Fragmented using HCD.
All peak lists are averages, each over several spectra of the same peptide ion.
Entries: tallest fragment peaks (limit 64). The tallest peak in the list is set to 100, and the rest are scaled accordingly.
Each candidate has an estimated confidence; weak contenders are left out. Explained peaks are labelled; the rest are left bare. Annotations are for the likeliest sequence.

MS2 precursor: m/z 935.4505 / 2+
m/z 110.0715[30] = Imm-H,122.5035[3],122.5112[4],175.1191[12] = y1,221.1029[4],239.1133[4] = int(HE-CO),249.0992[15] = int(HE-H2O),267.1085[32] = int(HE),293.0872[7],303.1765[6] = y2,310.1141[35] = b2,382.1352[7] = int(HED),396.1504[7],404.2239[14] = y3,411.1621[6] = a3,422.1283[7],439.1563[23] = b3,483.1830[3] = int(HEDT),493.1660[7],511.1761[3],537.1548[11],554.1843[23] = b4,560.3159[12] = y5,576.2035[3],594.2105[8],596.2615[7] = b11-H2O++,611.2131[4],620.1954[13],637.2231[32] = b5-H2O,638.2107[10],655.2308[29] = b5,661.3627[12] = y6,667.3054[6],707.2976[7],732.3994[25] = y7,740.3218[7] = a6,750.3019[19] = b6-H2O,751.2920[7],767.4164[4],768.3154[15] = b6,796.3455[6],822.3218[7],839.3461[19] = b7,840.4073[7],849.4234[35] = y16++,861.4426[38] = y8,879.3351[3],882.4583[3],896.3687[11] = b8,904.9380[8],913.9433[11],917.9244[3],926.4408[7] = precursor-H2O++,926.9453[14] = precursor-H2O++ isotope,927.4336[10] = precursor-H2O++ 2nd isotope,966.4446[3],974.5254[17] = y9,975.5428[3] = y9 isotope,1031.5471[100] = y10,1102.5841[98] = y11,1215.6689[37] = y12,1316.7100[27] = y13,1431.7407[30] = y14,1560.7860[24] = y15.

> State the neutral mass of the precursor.
1868.886 Da, found by subtracting 1.00728 from the m/z and multiplying the difference by 2.

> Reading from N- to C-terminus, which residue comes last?
Arginine [R].

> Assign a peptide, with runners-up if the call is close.
[Carbamyl]-EHEDTLAGIEATGVTQR, 0.99

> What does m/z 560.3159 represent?
mz=560.3159; ion=y5; description=the last 5 residues (GVTQR), charge 1+

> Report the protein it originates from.
Protein YciN (yciN, P0AB61), residues 23 to 39.